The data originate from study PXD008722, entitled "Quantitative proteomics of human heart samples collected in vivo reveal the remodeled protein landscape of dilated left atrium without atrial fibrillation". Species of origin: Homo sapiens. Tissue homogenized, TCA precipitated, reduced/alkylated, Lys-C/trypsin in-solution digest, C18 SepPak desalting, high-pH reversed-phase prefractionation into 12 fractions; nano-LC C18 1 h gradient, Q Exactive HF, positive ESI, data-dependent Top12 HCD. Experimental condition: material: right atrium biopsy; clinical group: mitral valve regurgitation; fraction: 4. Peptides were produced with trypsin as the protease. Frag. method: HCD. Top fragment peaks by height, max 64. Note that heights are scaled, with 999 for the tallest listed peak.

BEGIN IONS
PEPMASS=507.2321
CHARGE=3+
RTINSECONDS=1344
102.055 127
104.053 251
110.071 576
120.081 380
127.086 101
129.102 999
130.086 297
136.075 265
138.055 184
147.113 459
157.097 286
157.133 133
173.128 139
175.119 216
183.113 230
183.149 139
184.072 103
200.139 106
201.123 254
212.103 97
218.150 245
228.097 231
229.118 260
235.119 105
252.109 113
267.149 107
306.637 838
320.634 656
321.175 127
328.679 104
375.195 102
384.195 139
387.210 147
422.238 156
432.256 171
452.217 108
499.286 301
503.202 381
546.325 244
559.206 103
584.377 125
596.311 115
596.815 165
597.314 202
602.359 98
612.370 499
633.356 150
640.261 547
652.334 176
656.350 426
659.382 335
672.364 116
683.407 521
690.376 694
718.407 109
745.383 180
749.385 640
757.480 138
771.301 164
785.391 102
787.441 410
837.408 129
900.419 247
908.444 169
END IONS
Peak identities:
| m/z | ion |
|---|---|
| 147.113 | y1 |
| 321.175 | y3 |
| 452.217 | y4 |
| 652.334 | y6 |
| 749.385 | y7 |
| 375.195 | y7++ |
| 503.202 | b4 |
| 640.261 | b5 |
| 320.634 | b5++ |
| 771.301 | b6 |
| 129.102 | y1-H2O |
| 130.086 | y1-NH3 |
| 104.053 | Imm-M |
| 110.071 | Imm-H |
Proposed peptide: RAC(cam)DHMPSLMSSK (99%)
PTMs: carbamidomethylation on C3 | Formula: C60H102N20O20S3 | Precursor mass error: +0.2 ppm | Share of listed intensity explained: 33% | Bond coverage: 7 of 12 | Source protein: Plasmalemma vesicle-associated protein (PLVAP, Q9BX97) | Residues: 270-282
Likely interfering peptide: KAEIGIAM(ox)GSGTAVAK, 3+, precursor 507.28. Ions: b2 200.139, y2 218.150, b5 499.286, y6 546.325, b6 612.370, y7 633.356, b7 683.407, y8 690.376, y9 837.408, y10 908.444